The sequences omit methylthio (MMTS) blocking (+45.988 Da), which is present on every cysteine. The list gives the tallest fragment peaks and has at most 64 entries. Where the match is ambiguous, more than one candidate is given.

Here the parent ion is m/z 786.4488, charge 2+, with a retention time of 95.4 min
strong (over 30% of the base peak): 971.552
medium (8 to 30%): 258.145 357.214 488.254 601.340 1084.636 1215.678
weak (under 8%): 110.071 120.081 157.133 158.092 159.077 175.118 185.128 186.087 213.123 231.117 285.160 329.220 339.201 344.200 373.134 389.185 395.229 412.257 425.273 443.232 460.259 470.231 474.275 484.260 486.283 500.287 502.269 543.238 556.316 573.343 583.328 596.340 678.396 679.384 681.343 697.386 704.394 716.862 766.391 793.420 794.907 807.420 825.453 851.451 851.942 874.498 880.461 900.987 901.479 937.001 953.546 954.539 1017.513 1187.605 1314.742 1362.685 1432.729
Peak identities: 971.552 -> y9; 488.254 -> b5; 258.145 -> b3; 1215.678 -> y11; 1084.636 -> y10; 357.214 -> b4; 601.340 -> b6; 460.259 -> a5; 573.343 -> a6; 486.283 -> y9^2+; 704.394 -> y6; 231.117 -> int(VM); 1314.742 -> y12; 596.340 -> int(PGISQL); 953.546 -> y9-H2O; 874.498 -> y8; 329.220 -> a4; 583.328 -> b6-H2O; 159.077 -> b2; 339.201 -> b4-H2O; 344.200 -> int(VMI)
Peptide call: TGVVMIPGISQLTQK
Estimated probability: 99%
Molecular formula: C69H122N18O21S; Calculated monoisotopic mass: 1570.8753 Da; Precursor error: +4.9 ppm; Backbone bonds with an ion: 7 of 14; Measured neutral mass: 1570.883 Da; Stretches of unproven order: T1-G2, G8-I9, S10-K15

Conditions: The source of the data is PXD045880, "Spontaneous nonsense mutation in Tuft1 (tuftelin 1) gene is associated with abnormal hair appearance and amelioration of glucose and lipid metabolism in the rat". The material is from Rattus norvegicus. Digestion enzyme: trypsin. Acquisition details: instrument Orbitrap Exploris 480, fragmentation HCD.